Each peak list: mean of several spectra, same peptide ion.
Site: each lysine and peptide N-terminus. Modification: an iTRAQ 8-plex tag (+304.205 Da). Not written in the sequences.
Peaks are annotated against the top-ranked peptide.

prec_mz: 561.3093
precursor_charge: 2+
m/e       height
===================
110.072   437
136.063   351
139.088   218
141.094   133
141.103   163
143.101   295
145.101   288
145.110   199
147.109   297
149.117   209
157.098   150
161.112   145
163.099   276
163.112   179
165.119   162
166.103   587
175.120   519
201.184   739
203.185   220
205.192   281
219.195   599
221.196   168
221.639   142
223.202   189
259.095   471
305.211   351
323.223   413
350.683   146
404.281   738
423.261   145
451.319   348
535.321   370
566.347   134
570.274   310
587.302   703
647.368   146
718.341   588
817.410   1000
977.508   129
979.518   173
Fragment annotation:
404.281	b1
587.302	y5
718.341	y6
175.120	y1
535.321	b2
305.211	tag ion
570.274	y5-NH3
Possible sequences:
- VMPPMSR	high, 98%
Formula: C41[13C]7H84N13[15N]O12S2
Monoisotopic mass: 1120.6040 Da
Protein's organism: Escherichia coli

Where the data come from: The sample is from Escherichia coli. Peptide fragmentation: HCD.